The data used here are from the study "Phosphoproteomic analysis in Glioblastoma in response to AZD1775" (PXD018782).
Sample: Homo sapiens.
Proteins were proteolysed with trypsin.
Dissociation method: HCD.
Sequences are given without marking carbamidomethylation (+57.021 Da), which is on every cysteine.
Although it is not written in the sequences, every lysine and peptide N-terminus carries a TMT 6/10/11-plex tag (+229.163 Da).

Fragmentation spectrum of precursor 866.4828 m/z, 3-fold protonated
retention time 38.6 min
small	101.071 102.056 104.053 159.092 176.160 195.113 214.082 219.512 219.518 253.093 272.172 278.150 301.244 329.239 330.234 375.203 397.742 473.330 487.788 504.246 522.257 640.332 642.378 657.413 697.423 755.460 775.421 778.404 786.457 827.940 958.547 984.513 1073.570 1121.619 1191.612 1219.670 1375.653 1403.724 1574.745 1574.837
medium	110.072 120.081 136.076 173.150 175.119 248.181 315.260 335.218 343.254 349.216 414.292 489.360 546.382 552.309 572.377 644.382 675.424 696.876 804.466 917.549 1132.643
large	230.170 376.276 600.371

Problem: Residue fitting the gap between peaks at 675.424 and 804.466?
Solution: That is a gap of 129.042, so it matches glutamate (E) (residue mass 129.043).

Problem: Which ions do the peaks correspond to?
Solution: 376.28 y1 +K; 489.36 y2 +I; 546.38 y3 +G; 675.42 y4 +E; 804.47 y5 +E; 917.55 y6 +L; 1132.64 y9 +GSA; 1219.67 y10 +S; 343.25 b1 +I; 414.29 b2 +A; 600.37 b3 +W; 697.42 b4 +P; 1121.62 b8; 657.41 y4-H2O; 786.46 y5-H2O; 315.26 a1; 572.38 a3; 195.11 internal PP; 522.26 internal PPPTE; 102.06 E immonium; 159.09 W immonium; 230.17 cleaved tag

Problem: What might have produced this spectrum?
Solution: IAWPPPTELGSSGSALEEGIK, firm

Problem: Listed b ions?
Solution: b1, b2, b3, b4 and b8.

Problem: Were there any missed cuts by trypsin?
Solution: None were missed.

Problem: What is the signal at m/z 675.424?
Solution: The signal at m/z 675.424 corresponds to y4, namely the last 4 residues (EGIK), charge 1+.

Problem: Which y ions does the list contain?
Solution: y1, y2, y3, y4, y5, y6, y9 and y10.